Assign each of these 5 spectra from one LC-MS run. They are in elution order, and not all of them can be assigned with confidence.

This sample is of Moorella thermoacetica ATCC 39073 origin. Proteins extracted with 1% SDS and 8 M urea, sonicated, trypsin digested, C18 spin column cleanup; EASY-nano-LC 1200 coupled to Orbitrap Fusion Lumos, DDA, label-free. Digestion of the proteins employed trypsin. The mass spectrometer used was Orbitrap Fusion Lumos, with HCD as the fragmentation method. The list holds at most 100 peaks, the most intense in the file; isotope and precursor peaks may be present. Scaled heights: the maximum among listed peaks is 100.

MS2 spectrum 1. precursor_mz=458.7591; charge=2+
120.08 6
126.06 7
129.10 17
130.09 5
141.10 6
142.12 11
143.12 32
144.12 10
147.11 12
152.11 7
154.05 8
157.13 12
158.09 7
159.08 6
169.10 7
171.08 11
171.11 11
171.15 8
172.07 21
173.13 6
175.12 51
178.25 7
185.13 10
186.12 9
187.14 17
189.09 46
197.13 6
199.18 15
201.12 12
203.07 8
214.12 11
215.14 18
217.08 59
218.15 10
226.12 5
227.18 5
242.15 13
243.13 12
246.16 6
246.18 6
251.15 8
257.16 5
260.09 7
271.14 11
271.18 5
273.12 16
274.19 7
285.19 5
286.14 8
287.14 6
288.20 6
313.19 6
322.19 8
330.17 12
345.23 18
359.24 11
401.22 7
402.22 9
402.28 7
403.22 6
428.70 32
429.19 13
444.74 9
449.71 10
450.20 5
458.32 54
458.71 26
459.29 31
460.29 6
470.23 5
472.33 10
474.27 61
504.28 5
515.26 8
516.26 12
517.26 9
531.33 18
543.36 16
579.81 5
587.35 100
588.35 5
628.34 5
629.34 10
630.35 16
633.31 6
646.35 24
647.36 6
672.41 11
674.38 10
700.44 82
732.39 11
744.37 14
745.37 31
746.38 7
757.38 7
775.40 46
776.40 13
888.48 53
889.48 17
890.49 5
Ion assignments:
y1	175.12
y2	246.16
y3	345.23
y4	474.27
y5	587.35
y6	700.44
b2	217.08
b3	330.17
y1-NH3	158.09
a2	189.09
y5 M+1	588.35
Proposed peptide: SEIIEVAR
Reliability: highly likely
Modified residues: none
Error: +1.2 ppm
Share of listed intensity explained: 29%
Backbone bonds with an ion: 6 of 7
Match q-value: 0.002

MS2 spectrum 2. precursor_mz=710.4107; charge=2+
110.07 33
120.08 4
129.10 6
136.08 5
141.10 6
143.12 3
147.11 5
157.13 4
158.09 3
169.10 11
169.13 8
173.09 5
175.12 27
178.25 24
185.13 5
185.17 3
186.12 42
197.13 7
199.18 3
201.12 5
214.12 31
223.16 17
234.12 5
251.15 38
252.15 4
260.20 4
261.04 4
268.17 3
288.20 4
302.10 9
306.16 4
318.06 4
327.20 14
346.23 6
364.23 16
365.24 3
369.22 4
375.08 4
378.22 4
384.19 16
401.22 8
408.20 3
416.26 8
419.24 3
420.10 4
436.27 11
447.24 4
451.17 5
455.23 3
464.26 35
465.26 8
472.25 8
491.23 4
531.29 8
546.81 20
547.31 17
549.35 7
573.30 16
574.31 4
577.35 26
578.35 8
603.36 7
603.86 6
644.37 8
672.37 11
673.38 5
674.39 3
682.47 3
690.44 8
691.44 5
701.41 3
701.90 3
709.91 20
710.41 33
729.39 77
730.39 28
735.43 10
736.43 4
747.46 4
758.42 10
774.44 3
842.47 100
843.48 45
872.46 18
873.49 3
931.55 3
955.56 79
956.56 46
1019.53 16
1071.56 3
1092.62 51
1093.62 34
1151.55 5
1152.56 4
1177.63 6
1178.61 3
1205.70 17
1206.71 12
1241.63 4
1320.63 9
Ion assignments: nothing assigned
Proposed peptide: no reliable match

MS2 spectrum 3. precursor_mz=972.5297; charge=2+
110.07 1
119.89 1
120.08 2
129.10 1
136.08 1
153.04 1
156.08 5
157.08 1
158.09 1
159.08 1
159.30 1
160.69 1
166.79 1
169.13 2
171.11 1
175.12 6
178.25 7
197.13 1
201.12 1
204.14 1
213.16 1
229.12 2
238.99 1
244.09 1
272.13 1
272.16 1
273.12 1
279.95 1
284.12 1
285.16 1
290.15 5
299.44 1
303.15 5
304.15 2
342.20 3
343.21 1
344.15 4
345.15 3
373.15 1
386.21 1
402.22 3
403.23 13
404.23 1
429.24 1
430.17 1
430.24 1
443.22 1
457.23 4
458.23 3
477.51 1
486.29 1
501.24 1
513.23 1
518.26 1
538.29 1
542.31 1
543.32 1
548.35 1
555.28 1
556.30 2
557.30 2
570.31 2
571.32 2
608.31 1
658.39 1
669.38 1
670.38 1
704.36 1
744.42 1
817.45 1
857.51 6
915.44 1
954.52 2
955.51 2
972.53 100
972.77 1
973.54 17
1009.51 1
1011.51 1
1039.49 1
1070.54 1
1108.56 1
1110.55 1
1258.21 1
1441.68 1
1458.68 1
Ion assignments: nothing assigned
Proposed peptide: unidentified

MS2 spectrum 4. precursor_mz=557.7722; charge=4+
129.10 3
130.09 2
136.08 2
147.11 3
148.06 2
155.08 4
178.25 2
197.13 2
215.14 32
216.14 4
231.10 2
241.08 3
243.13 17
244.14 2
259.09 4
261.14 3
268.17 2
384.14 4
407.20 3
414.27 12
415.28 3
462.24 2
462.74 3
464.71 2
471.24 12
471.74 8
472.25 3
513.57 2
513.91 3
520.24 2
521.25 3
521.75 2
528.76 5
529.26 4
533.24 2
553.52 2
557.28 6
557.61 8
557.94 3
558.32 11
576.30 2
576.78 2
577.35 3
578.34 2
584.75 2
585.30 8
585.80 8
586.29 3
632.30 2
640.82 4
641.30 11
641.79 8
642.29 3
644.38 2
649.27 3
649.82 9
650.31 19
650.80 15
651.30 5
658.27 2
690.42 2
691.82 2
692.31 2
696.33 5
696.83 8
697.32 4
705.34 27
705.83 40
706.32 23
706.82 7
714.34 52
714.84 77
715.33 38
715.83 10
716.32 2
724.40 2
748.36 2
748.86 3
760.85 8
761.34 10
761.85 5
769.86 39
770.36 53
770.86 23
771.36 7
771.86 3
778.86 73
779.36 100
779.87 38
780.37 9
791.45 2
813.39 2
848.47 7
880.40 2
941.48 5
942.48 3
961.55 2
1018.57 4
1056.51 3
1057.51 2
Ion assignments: nothing assigned
Proposed peptide: no confident match

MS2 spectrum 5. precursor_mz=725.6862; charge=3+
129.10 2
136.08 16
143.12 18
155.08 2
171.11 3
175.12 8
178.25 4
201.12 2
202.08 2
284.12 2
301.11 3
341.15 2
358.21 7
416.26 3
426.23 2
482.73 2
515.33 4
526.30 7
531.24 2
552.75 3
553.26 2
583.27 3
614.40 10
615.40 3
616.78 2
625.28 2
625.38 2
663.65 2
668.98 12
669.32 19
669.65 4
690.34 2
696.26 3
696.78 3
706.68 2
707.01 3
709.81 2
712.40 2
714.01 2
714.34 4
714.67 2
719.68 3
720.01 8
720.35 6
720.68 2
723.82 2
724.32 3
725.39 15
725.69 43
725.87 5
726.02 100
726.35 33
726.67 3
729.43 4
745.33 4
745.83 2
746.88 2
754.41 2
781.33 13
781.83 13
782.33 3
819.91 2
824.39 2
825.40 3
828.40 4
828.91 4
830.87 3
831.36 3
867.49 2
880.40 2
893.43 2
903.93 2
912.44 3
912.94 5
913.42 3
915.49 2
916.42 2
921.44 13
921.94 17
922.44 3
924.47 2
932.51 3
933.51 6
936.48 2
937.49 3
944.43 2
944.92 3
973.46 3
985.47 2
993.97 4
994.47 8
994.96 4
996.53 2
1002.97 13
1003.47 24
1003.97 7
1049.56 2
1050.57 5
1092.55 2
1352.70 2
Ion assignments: nothing assigned
Proposed peptide: no reliable match